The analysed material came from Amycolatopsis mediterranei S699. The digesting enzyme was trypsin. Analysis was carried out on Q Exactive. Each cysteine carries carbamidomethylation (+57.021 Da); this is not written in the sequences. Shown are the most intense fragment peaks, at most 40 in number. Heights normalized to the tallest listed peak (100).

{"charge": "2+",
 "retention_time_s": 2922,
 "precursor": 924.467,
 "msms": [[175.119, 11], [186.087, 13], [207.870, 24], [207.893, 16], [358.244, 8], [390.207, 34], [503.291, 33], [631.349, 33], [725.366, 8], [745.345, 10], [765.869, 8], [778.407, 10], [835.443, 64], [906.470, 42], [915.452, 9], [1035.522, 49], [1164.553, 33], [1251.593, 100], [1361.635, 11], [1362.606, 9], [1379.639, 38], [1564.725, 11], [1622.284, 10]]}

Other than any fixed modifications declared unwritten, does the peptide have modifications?
No, nothing to report.

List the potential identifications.
1. LGIGQQSEEAGFQLSQR	0.99

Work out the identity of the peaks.
1251.593: y11 | 835.443: y7 | 1035.522: y9 | 906.470: y8 | 1379.639: y12 | 390.207: y3 | 631.349: y5 | 1164.553: y10 | 503.291: y4 | 186.087: int GQ | 1361.635: y12-H2O | 175.119: y1 | 1564.725: y14 | 778.407: y6 | 745.345: y13-H2O^2 | 915.452: precursor-H2O^2 | 1362.606: y12-NH3

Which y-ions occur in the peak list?
y1, y3, y4, y5, y6, y7, y8, y9, y10, y11, y12 and y14.

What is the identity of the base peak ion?
m/z 1251.593 is y11: the last 11 residues (SEEAGFQLSQR), charge 1+.